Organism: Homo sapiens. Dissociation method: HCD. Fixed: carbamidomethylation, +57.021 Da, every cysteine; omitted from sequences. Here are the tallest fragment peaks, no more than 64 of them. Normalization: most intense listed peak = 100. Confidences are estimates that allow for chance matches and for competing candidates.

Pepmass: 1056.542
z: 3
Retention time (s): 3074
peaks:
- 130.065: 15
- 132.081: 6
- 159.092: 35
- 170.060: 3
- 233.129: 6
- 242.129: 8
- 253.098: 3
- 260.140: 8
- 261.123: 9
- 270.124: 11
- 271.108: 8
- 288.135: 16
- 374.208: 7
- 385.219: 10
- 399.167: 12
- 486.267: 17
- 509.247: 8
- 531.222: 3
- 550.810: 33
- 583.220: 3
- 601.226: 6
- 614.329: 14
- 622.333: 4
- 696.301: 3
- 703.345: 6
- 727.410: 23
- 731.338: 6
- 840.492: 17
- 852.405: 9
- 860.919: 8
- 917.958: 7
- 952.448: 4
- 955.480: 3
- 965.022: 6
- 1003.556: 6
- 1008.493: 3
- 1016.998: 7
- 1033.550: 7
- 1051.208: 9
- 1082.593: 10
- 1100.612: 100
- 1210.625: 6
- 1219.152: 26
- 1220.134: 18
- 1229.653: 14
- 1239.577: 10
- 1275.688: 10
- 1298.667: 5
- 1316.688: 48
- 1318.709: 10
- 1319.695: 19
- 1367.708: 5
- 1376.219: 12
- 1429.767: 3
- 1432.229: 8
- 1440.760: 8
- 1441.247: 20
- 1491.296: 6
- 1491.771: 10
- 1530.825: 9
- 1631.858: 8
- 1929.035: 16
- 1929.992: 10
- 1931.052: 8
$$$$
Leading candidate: WTENSLGNSLHPTVTTISEPYIIQTHTK
Reliability: near certain
Explained intensity: 73%
Source protein: Leucine-rich repeat-containing protein 4 (LRRC4, Q9HBW1)
Marked peaks: y3 (385.219), y4 (486.267), y5 (614.329), y6 (727.410), y7 (840.492), y8 (1003.556), y9 (1100.612), y9++ (550.810), y10 (1229.653), y11 (1316.688), y12 (1429.767), y13 (1530.825), y14 (1631.858), y17 (1929.035), y17++ (965.022), y18++ (1033.550), y22++ (1219.152), y23++ (1275.688), y25++ (1376.219), b2 (288.135), b4 (531.222), b6 (731.338), b11 (1239.577), y9-H2O (1082.593), y11-H2O (1298.667), y22-NH3++ (1210.625), y25-NH3++ (1367.708), y26-NH3++ (1432.229), b2-H2O (270.124), b3-H2O (399.167), b5-NH3 (601.226), b16-H2O++ (860.919), b17-NH3++ (917.958), a2 (260.140), a6 (703.345), int PY-CO (233.129), int PY (261.123), int PYI (374.208), Imm-W (159.092)